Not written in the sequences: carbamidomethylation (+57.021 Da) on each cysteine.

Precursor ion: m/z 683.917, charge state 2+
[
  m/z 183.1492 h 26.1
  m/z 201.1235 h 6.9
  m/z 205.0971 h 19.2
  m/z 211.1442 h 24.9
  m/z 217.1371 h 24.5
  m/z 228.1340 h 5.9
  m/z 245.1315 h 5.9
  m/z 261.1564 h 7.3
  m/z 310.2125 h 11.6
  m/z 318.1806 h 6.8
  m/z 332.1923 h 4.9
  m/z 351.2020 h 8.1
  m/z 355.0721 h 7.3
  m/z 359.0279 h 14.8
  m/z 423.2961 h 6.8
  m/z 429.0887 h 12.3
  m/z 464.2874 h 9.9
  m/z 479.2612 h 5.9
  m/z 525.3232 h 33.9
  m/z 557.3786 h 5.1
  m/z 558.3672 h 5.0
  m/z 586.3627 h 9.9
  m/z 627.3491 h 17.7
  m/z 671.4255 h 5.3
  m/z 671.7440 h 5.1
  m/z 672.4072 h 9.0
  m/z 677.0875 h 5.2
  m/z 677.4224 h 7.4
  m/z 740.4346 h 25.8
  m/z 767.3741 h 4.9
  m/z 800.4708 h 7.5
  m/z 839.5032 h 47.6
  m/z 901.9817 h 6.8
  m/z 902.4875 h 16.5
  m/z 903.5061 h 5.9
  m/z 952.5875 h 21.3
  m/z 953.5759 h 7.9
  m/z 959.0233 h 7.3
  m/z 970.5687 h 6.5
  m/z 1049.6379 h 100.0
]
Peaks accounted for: y3 +GFK at 351.2020 | y4 +L at 464.2874 | y5 +Y at 627.3491 | y6 +I at 740.4346 | y7 +V at 839.5032 | y8 +L at 952.5875 | y9 +P at 1049.6379 | y9(2+) at 525.3232 | b2 +GF at 205.0971 | b3 +I at 318.1806 | int(IP-CO) at 183.1492 | int(IP) at 211.1442 | int(PLV) at 310.2125 | int(IPLV) at 423.2961 | int(PLVIY) at 586.3627
Likeliest peptide: GFIPLVIYLGFK
ID confidence: high, 99%
Modifications: none; Formula: C71H107N13O14; Calculated mass: 1365.8060 Da; Intensity explained: 65%; Cleavages seen: 8 of 11; Protein: Mitochondrial import receptor subunit TOM7 homolog (TOMM7, Q9P0U1); Species: Homo sapiens; Order not fixed by the main ion series: G1-F2, G10-K12

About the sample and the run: Species of origin: Homo sapiens. Fragmented by HCD.